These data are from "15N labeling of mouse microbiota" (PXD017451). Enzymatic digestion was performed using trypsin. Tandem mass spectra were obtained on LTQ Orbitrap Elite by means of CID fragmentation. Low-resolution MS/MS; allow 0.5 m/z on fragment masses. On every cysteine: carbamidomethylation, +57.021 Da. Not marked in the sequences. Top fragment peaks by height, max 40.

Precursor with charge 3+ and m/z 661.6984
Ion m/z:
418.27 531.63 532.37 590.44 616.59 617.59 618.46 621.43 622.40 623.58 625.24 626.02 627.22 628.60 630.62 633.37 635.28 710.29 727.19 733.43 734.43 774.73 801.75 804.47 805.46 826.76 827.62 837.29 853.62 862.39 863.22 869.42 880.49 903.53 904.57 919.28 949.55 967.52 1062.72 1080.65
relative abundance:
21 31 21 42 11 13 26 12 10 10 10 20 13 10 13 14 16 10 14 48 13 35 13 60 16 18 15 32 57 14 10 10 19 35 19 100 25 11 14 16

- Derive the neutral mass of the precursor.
  Neutral mass = 3 × (m/z − 1.00728) = 1982.073 Da.

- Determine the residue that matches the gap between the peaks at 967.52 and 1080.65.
  It works out to 113.13, which fits leucine or isoleucine (L/I) (residue mass 113.08).

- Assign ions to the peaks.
  y4+ (418.27), y6+ (618.46), y7+ (733.43), y8+ (804.47), y9+ (903.53), y17++ (801.75), y18++ (837.29), b7+ (710.29), b9+ (880.49), b10+ (967.52), b11+ (1080.65), b12++ (590.44), b13++ (626.02), b15++ (727.19), b19++ (919.28), b6-H2O+ (621.43), b10-H2O+ (949.55), b16-H2O++ (774.73), b18-H2O++ (853.62), b18++ or b9-H2O+ (862.39), y7+ isotope (734.43), y8+ isotope (805.46), y9+ isotope (904.57)

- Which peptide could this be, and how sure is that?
  YFATGVAGLSIVADSLSAIK
Confidence in the match: very strong, 99%
Competing matches: none

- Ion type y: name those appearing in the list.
  y4, y6, y7, y8, y9, y17 and y18.

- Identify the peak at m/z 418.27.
  m/z 418.27 corresponds to y4+, i.e. the last 4 residues (SAIK), charge 1+.